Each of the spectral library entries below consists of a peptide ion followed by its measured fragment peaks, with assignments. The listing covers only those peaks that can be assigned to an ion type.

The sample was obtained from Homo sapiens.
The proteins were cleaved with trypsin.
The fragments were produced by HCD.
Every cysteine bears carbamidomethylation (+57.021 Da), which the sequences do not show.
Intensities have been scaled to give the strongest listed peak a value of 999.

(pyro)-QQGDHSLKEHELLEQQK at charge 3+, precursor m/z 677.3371
84.045 430 a_1
84.081 477 imm K-NH3
86.097 492 imm L/I
101.071 469 imm Q
102.055 144 imm E
110.071 432 imm H
129.102 999 y_1-H2O
130.086 280 y_1-NH3
147.112 512 y_1
199.180 205 int. LL-CO
227.175 131 int. LL
240.097 239 b_2
257.159 146 y_2-H2O
258.144 328 y_2-NH3
267.108 110 int. EH
275.170 222 y_2
386.204 113 y_3-NH3
403.228 103 y_3
512.774 321 y_8²⁺
521.208 155 a_5
532.273 161 y_4
549.198 205 b_5
568.788 107 y_9-NH3²⁺
572.261 428 b_10²⁺
627.771 123 b_11-H2O²⁺
636.236 105 b_6
636.781 482 b_11²⁺
645.357 215 y_5
671.333 467 parent-H2O³⁺
671.661 643 parent-NH3³⁺
693.321 337 b_12²⁺
741.402 204 y_12²⁺
749.866 188 b_13²⁺
758.439 224 y_6
814.387 202 b_14²⁺
887.483 127 y_7
P(correct): 0.99

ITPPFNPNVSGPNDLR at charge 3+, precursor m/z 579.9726
120.083 249 imm F
175.121 90 y_1
187.146 695 a_2
212.106 265 int. NP
215.141 346 b_2
217.136 38 int. PF-CO
245.132 51 int. PF
288.206 608 y_2
311.175 55 int. PNV
327.133 51 int. PND
342.182 52 int. PPF
359.174 89 int. PFN
456.229 389 int. PPFN
517.276 71 y_4
614.331 345 y_5
654.334 73 y_6-NH3
667.329 421 int. PPFNPN
670.359 145 b_6
671.356 758 y_6
758.388 999 y_7
857.463 156 y_8
1068.554 78 y_10
P(correct): 0.99